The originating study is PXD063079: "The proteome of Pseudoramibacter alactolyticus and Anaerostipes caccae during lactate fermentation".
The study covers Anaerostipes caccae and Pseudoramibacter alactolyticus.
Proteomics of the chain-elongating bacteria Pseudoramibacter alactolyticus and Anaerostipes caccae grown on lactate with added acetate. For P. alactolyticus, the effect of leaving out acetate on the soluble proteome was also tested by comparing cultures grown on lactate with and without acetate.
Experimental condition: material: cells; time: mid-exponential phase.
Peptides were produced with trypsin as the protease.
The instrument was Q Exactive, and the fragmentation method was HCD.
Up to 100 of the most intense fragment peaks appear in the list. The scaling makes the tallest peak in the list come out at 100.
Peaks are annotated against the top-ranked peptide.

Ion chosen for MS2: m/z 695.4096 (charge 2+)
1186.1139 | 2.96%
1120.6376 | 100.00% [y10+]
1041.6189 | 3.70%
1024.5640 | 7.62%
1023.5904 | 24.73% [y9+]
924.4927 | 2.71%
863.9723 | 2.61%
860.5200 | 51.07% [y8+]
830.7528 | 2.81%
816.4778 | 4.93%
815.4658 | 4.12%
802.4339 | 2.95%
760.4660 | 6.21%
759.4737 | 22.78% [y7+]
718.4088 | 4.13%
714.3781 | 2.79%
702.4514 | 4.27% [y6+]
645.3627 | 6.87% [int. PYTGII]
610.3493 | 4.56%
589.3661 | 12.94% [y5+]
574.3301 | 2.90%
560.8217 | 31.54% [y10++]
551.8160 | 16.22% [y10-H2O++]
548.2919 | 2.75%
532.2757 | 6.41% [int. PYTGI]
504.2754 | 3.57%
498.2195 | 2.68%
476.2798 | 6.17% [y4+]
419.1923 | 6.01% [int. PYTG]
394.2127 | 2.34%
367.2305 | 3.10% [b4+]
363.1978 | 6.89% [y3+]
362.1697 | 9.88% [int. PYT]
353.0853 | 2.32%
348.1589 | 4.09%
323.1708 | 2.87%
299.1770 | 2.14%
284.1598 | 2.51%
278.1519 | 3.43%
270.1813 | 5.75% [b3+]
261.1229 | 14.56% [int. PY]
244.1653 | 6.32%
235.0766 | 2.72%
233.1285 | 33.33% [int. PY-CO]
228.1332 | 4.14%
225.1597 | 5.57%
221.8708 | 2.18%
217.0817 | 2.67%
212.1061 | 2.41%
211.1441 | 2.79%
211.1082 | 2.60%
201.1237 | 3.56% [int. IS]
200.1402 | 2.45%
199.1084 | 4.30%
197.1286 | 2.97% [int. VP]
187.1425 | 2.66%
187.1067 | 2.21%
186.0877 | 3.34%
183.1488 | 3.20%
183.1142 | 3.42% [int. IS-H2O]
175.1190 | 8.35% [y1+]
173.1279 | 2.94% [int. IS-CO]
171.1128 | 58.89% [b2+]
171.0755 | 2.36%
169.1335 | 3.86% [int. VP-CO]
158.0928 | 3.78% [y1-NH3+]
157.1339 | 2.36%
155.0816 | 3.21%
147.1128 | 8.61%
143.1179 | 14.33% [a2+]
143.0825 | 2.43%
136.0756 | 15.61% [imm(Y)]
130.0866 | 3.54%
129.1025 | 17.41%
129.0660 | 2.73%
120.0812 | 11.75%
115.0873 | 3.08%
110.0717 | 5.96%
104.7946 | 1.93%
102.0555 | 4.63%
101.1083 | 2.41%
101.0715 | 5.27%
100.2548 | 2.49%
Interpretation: VAVPYTGIIISTR (0.99)
Molecular formula: C64H108N16O18
Calculated mass: 1388.8028 Da
Mass error: +1.4 ppm
Matched intensity: 69%
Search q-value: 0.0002
From protein: Iron-only hydrogenase maturation rSAM protein HydG (hydG, B0MAS3)
Residues: 308-320
Neutral mass: 1388.805 Da
Residues whose order the peaks leave open: V1-A2, S11-T12